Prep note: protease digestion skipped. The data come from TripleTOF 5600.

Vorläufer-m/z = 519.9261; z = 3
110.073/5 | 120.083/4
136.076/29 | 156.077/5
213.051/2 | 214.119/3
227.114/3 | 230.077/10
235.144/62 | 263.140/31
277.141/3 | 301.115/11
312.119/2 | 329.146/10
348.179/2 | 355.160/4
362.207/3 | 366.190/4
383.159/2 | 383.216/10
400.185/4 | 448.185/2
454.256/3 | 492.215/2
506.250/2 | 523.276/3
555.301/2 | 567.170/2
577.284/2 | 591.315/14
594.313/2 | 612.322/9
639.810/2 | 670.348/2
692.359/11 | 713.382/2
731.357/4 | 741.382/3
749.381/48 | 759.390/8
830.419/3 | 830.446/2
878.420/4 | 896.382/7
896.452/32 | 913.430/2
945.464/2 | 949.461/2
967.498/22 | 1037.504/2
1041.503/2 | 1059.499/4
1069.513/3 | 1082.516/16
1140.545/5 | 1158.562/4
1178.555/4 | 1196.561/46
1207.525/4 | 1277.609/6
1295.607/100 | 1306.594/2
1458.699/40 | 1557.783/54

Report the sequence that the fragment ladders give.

With m/z 519.9261 and charge 3+, the precursor has a neutral mass of 1556.756 Da.

With water plus a proton (19.018) as the starting point, the y ladder from the C-terminus reads:
y1 156.077: +137.059 = H
y2 227.114: +71.037 = A
y3 383.216: +156.102 = R
y5 591.315: +208.099 = maybe A + H; order not shown
y6 692.359: +101.044 = T
y7 749.381: +57.022 = G
y8 896.452: +147.071 = F
y9 967.498: +71.046 = A
y10 1082.516: +115.018 = D
y11 1196.561: +114.045 = N
y13 1458.699: +262.138 = maybe V + Y; order not shown
MH+ minus the last y ion: 99.06 = V

Reading from the N-terminal end, the b series starts at a proton (1.007):
b2 263.140: +262.133 = maybe V + Y; order not shown
b3 362.207: +99.067 = V

Across the two ladders, b 263.140 to the complement of y 1458.699: 163.07 = Y

Sequence with mass gaps: VYVNDAFGT{208.099}RAH.

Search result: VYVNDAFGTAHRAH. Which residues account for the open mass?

Gap 208.099 -> AH (208.096)
The peptide's calculated mass is 1556.748 Da.

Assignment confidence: 99%
Fragment matches: 110.073 is immonium H, 120.083 is immonium F, 136.076 is immonium Y, 156.077 is y1, 214.119 is int VN, 227.114 is y2, 230.077 is int ND, 235.144 is a2, 263.140 is b2, 301.115 is int NDA, 329.146 is int VND, 362.207 is b3, 366.190 is y3-NH3, 383.216 is y3, 400.185 is int VNDA, 448.185 is int NDAF, 591.315 is y5, 639.810 is y12-NH3^2+, 692.359 is y6, 749.381 is y7, 896.452 is y8, 967.498 is y9, 1082.516 is y10, 1178.555 is y11-H2O, 1196.561 is y11, 1277.609 is y12-H2O, 1458.699 is y13